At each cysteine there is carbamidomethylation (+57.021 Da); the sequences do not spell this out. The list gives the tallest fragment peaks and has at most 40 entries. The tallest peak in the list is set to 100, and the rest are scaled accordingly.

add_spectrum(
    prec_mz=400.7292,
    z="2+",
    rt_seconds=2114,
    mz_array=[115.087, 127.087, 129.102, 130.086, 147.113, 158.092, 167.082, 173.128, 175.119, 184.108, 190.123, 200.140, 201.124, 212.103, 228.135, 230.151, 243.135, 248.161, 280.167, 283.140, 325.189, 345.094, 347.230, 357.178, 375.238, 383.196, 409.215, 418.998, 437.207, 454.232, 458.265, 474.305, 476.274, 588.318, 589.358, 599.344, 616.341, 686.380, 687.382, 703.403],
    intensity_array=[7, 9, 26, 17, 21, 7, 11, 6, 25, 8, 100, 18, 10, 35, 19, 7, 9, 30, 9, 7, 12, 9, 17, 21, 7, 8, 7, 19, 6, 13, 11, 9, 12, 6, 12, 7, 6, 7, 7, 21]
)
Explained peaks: 147.113 y1 | 248.161 y2 | 347.230 y3 | 476.274 y4 | 589.358 y5 | 703.403 y6 | 212.103 b2 | 325.189 b3 | 454.232 b4 | 129.102 y1-H2O | 130.086 y1-NH3 | 230.151 y2-H2O | 458.265 y4-H2O | 686.380 y6-NH3 | 437.207 b4-NH3 | 184.108 a2 | 357.178 int NIE
Assignment: PNIEVTK
Probability: 0.99
Modifications: none
Chemical formula: C35H61N9O12
Monoisotopic mass: 799.4440 Da
Explained intensity: 47%
Backbone bonds with an ion: 6 of 6
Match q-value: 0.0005
Neutral mass: 799.444 Da
Order taken from the database: none

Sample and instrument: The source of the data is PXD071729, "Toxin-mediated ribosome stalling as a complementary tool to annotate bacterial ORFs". The material is from Mycobacterium tuberculosis H37Rv. The proteins had been digested by trypsin. The mass spectrometer was Orbitrap Eclipse.